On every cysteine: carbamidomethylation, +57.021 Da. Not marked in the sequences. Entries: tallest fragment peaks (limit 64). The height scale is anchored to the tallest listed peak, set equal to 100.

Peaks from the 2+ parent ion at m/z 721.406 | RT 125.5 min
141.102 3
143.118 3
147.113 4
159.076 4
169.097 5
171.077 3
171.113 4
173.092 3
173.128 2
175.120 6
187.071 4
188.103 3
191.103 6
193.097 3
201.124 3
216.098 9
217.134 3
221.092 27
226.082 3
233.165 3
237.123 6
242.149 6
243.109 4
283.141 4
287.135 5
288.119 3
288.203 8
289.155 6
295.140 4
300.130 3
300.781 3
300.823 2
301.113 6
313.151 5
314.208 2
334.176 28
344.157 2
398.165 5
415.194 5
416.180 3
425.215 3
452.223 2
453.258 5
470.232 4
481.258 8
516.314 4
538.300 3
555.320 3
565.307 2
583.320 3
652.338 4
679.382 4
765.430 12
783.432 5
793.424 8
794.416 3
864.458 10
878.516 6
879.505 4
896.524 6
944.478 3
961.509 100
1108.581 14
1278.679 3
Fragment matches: {"y2 +TA": 191.10, "b2 +IG": 171.11, "b6": 470.23, "b7 +I": 583.32, "b9 +SL": 783.43, "b10 +I": 896.52, "y2-H2O": 173.09, "y3-H2O": 287.14, "y3-NH3": 288.12, "y4-H2O": 415.19, "y4-NH3": 416.18, "b6-H2O": 452.22, "b7-H2O": 565.31, "b8-H2O": 652.34, "b9-H2O": 765.43, "b10-H2O": 878.52, "b10-NH3": 879.51, "a2": 143.12}
Call: IGGGQGISLIIQNTA
Reliability: 0.90
PTMs: none
Molecular formula: C62H108N18O21
Explained intensity: 19%
Residues the ladder does not order: I1-G2, G3-G6, S8-L9, I11-N13, T14-A15

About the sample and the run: The biological material was derived from Rattus norvegicus. Sample conditions: strain: Sprague-Dawley; material: liver; treatment: none (standard diet alone); dose: 0 mg/kg body weight; medium: standard diet; time: 12 weeks. Enzymatic digestion was performed using trypsin. For these measurements the instrument was Q Exactive and fragmentation was done by HCD.